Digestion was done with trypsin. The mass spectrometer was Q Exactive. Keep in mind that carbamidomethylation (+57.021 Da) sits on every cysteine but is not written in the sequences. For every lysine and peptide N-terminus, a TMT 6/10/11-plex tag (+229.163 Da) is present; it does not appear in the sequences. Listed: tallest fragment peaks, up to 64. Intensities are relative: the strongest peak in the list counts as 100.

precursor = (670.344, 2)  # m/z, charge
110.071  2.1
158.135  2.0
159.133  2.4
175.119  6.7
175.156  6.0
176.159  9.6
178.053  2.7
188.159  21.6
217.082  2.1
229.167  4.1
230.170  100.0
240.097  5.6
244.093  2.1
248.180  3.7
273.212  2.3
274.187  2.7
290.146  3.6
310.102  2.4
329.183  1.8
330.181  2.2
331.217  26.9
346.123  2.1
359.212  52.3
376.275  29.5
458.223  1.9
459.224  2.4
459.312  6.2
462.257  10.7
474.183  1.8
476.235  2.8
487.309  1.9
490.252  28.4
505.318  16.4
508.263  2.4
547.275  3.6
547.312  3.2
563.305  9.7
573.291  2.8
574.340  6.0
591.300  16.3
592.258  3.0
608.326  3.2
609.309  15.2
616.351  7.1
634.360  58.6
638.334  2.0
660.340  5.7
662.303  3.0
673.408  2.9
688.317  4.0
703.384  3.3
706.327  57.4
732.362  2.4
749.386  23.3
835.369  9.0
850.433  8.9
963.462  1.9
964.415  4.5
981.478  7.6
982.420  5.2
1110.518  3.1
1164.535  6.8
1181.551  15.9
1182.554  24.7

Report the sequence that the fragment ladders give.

A neutral mass of 1338.673 Da follows from the precursor at m/z 670.344 with charge 2+.

Here is the y series, read from the C-terminus and starting from water plus a proton (19.018):
y1 376.275: +357.257 = K(+229.16)
y2 505.318: +129.043 = E
y3 634.360: +129.042 = E
y4 749.386: +115.026 = a mass that would fit D
y5 850.433: +101.047 = T
y6 981.478: +131.045 = M
From the last y ion up to MH+: 358.20 = E with the terminal +229.16

b-ion series, N-terminus onward, starting at 1.007 (a proton):
b1 359.212: +358.205 = E with the terminal +229.16
b2 490.252: +131.040 = M
b3 591.300: +101.048 = T
b4 706.327: +115.027 = a mass that would fit D
b5 835.369: +129.042 = E
b6 964.415: +129.046 = E
Difference between MH+ less water and the last b ion: 357.26 = K(+229.16)

So far the sequence reads EMT<gap 115.027>EEK, with masses in place of the unread parts.

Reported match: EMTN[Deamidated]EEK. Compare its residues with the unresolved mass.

Gap 115.027 -> N[Deamidated] (115.027)
Calculated mass 1338.674 Da; observed 1338.673 Da.

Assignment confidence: 99%
Peak assignments:
* 376.275 = y1
* 505.318 = y2
* 634.360 = y3
* 749.386 = y4
* 850.433 = y5
* 981.478 = y6
* 359.212 = b1
* 490.252 = b2
* 591.300 = b3
* 706.327 = b4
* 835.369 = b5
* 964.415 = b6
* 487.309 = y2-H2O
* 616.351 = y3-H2O
* 732.362 = y4-NH3
* 963.462 = y6-H2O
* 573.291 = b3-H2O
* 688.317 = b4-H2O
* 331.217 = a1
* 462.257 = a2
* 563.305 = a3
* 217.082 = int(TN[Deamidated])
* 346.123 = int(TN[Deamidated]E)
* 230.170 = tag ion